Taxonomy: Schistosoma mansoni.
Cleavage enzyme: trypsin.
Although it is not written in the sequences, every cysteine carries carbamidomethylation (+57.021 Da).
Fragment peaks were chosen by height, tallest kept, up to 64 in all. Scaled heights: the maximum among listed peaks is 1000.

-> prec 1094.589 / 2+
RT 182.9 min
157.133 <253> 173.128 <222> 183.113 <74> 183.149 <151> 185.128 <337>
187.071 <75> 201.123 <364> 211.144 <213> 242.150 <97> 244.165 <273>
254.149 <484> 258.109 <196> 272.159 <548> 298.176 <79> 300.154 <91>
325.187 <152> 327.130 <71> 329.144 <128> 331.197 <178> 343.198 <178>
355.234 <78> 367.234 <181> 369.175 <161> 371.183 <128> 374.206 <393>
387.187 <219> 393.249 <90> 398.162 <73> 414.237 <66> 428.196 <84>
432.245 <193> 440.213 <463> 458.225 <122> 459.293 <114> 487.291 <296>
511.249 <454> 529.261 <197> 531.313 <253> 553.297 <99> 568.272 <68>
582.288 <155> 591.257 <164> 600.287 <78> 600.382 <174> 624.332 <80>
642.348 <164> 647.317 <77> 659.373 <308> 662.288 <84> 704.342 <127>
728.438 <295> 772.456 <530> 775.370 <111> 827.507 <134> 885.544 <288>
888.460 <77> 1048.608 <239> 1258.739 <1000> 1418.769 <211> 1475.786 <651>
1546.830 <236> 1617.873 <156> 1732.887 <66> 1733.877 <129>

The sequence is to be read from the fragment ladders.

A neutral mass of 2187.163 Da follows from the precursor at m/z 1094.589 with charge 2+.

y ladder, read from the C-terminal end, beginning with water plus a proton (19.018):
y2 244.165: +225.147 = a mass that would fit K + P
y3 331.197: +87.032 = S
y4 432.245: +101.048 = T
y5 531.313: +99.068 = V
y6 659.373: +128.060 = Q
y7 772.456: +113.083 = L/I
y8 885.544: +113.088 = L/I
y9 1048.608: +163.064 = Y
y11 1258.739: +210.131 = a mass that would fit L/I + P
y12 1418.769: +160.030 = C(+57.02)
y13 1475.786: +57.017 = G
y14 1546.830: +71.044 = A
y15 1617.873: +71.043 = A
y16 1732.887: +115.014 = D
Spacing between the final y ion and MH+: 455.28 = a gap, left open

b series from the N-terminal end, starting value H+ (1.007):
b2 185.128: +184.121 = a mass that would fit A + L/I
b3 272.159: +87.031 = S
b? 642.348: +370.189 = a gap, left open

Joining the ladders at b 272.159 and y 1732.887: 184.13 = a mass that would fit A + L/I

That gives [gap 184.121]S[gap 184.13]DAAGC[gap 210.131]YLLQVTS[gap 225.147]; these steps do not settle the rest. L is written for L/I.

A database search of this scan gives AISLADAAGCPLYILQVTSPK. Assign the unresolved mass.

AI weighs 184.121, for the gap of 184.121.
LA weighs 184.121, for the gap of 184.13.
PL weighs 210.137, for the gap of 210.131.
PK weighs 225.148, for the gap of 225.147.
The whole peptide comes to 2187.161 Da, against 2187.163 measured.

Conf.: 99%
Fragment assignments:
1258.739	y11
1475.786	y13
272.159	b3
772.456	y7
254.149	b3-H2O
374.206	int. PLY
201.123	int. IS
185.128	b2
659.373	y6
487.291	int. PLYI
728.438	int. PLYILQ
885.544	y8
244.165	y2
157.133	a2
531.313	y5
1048.608	y9
1546.830	y14
173.128	int. IS-CO
387.187	int. SLAD
211.144	int. PL
1418.769	y12
258.109	int. ADA
432.245	y4
367.234	b4-H2O
331.197	y3
642.348	b7
1617.873	y15
183.149	int. PL-CO
1733.877	y16+i
329.144	int. ADAA
553.297	b6-H2O
242.150	int. LQ
300.154	int. LAD
428.196	int. GCPL
624.332	b7-H2O
355.234	int. ILQ
187.071	int. AD
183.113	int. IS-H2O
414.237	y4-H2O
1732.887	y16